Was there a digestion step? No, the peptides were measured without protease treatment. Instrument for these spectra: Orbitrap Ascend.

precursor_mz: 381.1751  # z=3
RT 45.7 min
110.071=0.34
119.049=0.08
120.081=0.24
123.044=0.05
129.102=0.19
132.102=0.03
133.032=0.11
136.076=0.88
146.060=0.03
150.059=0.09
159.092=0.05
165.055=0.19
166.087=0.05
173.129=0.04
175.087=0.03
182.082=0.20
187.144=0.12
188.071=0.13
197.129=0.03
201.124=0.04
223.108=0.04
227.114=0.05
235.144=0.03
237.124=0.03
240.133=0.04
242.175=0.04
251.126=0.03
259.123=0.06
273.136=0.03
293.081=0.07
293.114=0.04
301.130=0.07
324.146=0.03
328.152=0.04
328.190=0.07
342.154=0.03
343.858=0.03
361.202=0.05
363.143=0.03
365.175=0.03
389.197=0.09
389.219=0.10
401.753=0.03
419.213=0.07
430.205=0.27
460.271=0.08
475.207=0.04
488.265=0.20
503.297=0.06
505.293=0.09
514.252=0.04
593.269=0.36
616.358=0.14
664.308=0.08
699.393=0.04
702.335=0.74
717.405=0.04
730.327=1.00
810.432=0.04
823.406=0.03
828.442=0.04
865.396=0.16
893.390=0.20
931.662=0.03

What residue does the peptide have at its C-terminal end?
The residue is methionine (M).

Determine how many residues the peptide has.
A total of 9 residues.

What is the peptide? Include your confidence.
SRADYHYVM
Certainty: almost certain

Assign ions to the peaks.
Imm-H (110.071); Imm-Y (136.076); y1 (150.059); b2-NH3 (227.114); int. YH-CO (273.136); int. YH (301.130); b4 (430.205); b5 (593.269); a6 (702.335); b6 (730.327); a7 (865.396); b7 (893.390)

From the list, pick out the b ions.
b4, b5, b6 and b7.

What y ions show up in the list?
y1.

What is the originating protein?
Protein prune homolog 2 (PRUNE2, Q8WUY3), residues 2931 to 2939.

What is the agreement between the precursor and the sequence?
The m/z should be 381.1747 in theory, so the error is +1.1 ppm.